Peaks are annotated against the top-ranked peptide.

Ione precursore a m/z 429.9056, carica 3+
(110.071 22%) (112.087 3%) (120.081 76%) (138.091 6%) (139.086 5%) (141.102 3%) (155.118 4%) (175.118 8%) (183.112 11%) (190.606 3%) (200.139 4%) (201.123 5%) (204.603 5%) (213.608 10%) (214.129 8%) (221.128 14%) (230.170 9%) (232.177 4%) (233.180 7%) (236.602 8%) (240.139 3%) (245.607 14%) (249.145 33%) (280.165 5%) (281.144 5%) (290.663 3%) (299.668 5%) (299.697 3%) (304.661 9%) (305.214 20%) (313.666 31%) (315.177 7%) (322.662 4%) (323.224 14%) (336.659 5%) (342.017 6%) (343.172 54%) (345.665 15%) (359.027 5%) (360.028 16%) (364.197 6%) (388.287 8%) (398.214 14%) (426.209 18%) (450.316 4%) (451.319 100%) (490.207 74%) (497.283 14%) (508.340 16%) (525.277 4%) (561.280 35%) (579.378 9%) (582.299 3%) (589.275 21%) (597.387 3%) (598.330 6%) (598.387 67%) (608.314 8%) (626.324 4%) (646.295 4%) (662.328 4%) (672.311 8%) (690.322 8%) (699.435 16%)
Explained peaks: y1 (451.319), y2 (598.387), y2^2+ (299.697), y3 (699.435), b2 (214.129), b3 (343.172), b4 (490.207), b4^2+ (245.607), b5 (589.275), b6 (690.322), b6^2+ (345.665), b4-CH4SO (426.209), b4-H2O^2+ (236.602), b5-CH4SO (525.277), b6-CH4SO (626.324), b6-H2O (672.311), b6-H2O^2+ (336.659), a3 (315.177), a5 (561.280), a6 (662.328), int. VT-H2O (183.112), int. VT (201.123), imm(R-NH3) (112.087), imm(F) (120.081), whole tag (305.214)
Best candidate: RGEM(+15.99)VTFK(+304.21)
Chance of being right: 99%
Calculated monoisotopic mass: 1286.6977 Da
Error: -2.2 ppm
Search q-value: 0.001
Source protein: Integrin alpha-1 (ITGA1, P56199)
Observed mass: 1286.695 Da
Residues whose order the peaks leave open: R1-G2

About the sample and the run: Sample species: Homo sapiens. Peptides were produced with trypsin as the protease. Tandem mass spectra were obtained on Orbitrap Exploris 480 by means of HCD fragmentation.